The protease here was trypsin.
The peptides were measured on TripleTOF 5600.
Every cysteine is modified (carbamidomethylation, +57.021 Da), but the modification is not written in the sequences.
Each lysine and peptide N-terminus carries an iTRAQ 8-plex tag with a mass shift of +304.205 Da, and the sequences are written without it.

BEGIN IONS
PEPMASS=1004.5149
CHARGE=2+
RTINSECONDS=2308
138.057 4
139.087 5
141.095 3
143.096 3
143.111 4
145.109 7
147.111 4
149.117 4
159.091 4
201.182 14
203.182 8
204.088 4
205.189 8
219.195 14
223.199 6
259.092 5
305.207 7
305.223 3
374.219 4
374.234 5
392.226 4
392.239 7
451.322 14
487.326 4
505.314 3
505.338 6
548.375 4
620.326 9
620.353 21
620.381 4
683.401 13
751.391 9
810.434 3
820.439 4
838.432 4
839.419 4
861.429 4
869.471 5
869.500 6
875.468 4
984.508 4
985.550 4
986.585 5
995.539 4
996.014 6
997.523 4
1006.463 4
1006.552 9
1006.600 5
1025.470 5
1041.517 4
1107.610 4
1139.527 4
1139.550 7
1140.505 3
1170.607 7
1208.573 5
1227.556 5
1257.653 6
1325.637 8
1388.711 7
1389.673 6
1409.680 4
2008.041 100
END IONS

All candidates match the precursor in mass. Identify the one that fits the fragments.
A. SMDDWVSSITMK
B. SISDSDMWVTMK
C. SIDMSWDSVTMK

Answer: C, SIDMSWDSVTMK. How many b and y ions does each candidate match? 4 for A, 5 for B and 13 for C.

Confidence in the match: near certain, 99%
What each peak is: 159.091: immonium W, 392.239: b1, 451.322: y1, 487.326: b2-18, 505.338: b2, 620.326: y8-18^2+, 620.353: b3, 683.401: y3, 751.391: b4, 810.434: a5, 838.432: b5, 869.500: y5, 996.014: precursor-17^2+, 1139.527: b7, 1170.607: y7, 1208.573: b8-18, 1257.653: y8, 1325.637: b9, 1388.711: y9